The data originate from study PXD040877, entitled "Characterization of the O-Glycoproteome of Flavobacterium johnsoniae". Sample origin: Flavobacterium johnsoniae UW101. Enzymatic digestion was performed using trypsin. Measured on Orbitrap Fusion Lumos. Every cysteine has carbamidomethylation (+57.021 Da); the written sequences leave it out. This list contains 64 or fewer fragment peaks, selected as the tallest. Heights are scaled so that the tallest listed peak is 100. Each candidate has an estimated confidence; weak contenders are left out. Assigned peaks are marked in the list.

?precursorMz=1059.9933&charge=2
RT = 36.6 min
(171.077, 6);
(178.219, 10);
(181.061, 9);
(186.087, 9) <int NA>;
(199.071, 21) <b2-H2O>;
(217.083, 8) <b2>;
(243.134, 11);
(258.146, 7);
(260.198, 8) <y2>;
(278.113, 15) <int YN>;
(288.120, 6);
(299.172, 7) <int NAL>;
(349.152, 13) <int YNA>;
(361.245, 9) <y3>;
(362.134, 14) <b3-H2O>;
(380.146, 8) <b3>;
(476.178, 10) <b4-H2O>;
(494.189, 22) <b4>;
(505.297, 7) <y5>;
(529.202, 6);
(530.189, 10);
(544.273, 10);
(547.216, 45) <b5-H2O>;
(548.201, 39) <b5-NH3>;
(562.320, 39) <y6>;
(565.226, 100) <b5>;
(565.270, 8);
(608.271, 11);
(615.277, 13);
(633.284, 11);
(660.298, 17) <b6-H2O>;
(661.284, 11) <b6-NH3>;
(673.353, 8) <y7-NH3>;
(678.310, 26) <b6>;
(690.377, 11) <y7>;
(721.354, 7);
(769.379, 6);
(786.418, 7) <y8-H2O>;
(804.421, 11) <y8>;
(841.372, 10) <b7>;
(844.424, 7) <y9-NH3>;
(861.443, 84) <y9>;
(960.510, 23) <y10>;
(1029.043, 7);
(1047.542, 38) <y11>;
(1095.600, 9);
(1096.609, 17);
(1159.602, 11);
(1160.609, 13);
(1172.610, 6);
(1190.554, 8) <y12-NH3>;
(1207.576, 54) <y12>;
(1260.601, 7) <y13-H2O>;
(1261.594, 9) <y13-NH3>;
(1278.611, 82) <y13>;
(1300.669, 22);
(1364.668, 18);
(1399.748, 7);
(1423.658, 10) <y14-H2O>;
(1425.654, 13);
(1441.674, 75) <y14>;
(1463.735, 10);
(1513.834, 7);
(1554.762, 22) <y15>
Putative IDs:
  [Acetyl]-SSYNALYACSVGNQGSGTIK: 0.50